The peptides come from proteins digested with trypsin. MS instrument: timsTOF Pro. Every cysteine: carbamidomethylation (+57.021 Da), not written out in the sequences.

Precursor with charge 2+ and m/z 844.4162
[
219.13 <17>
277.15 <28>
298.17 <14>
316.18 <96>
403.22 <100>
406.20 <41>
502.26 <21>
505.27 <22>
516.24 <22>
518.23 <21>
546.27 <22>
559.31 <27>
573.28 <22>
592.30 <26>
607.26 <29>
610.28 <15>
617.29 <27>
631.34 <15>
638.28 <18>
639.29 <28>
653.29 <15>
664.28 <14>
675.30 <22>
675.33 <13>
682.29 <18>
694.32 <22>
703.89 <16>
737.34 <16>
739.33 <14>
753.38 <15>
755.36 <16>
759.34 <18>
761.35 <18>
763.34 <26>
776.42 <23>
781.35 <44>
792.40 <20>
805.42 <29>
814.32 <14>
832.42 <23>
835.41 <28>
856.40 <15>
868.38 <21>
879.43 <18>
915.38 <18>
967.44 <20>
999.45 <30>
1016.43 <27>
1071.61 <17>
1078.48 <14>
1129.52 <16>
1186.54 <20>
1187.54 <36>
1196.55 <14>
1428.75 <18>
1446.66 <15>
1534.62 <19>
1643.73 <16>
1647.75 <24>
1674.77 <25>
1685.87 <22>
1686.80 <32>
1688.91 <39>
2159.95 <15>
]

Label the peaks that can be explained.
219.13 (y2), 316.18 (y3), 403.22 (y4), 559.31 (y6), 832.42 (y8), 277.15 (b2), 406.20 (b3), 505.27 (b4), 592.30 (b5), 755.36 (b6), 856.40 (b7), 1016.43 (b8), 1129.52 (b9), 1186.54 (b10), 298.17 (y3-H2O), 737.34 (b6-H2O), 835.41 (parent-H2O++)

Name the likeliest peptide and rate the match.
YLEVSYTCLGVSPTV 0.99

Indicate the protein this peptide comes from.
SUEL-type lectin domain-containing protein (GSONMT00054695001, A0A060XUW4, Oncorhynchus mykiss), residues 230 to 244.